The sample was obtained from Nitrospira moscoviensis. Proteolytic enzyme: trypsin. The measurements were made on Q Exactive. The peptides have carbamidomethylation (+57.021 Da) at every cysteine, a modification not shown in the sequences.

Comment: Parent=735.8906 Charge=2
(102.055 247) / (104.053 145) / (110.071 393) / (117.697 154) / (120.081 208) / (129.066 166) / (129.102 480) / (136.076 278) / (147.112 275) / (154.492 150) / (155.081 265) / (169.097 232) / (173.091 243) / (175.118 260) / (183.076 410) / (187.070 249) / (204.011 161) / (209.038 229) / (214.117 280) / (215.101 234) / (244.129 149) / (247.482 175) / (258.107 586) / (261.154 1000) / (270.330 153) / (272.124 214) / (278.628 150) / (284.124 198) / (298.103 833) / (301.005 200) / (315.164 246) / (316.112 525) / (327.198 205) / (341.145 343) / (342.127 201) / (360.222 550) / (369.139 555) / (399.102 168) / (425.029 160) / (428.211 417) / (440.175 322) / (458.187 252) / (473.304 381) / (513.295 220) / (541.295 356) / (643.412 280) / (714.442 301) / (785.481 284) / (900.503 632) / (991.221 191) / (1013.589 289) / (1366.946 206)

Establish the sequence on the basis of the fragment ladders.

The precursor has m/z 735.8906 and charge 2+, which gives a neutral mass of 1469.767 Da.

y series (read from the C-terminus; start 19.018, water plus a proton):
y1 147.112: +128.094 = K
y2 261.154: +114.042 = N
y3 360.222: +99.068 = V
y4 473.304: +113.082 = L/I
y6 643.412: +170.108 = tentatively A + V, or G + L/I, order unknown
y7 714.442: +71.030 = A
y8 785.481: +71.039 = A
y9 900.503: +115.022 = D
y10 1013.589: +113.086 = L/I
Mass difference, last y ion to MH+: 457.18 = an unassigned stretch

b ions: N-terminus first, starting mass one proton (1.007):
b? 316.112: +315.105 = tentatively E + W, order unknown
b? 458.187: +142.075 = a mass that would fit A + A

These singly charged ions give only part of the sequence: (315.105 Da)(142.075 Da)LDAA(170.108 Da)LVNK. I and L are not distinguished.

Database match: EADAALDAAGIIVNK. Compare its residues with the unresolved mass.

315.105 Da is EAD, whose residues add up to 315.107.
142.075 Da is AA, whose residues add up to 142.074.
170.108 Da is GI, whose residues add up to 170.106.
Total: 1469.773 Da calculated, 1469.767 Da from the precursor.

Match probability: 0.99
Fragment assignments:
- a1, 102.055
- internal-AG, 129.066
- y1-H2O, 129.102
- y1, 147.112
- a2, 173.091
- b2-H2O, 183.076
- internal-AD, 187.070
- internal-VN, 214.117
- y2-NH3, 244.129
- internal-ADA, 258.107
- y2, 261.154
- b3-H2O, 298.103
- b3, 316.112
- internal-IVN, 327.198
- y3, 360.222
- b4-H2O, 369.139
- b5-H2O, 440.175
- b5, 458.187
- y4, 473.304
- y6, 643.412
- y7, 714.442
- y8, 785.481
- y9, 900.503
- y10, 1013.589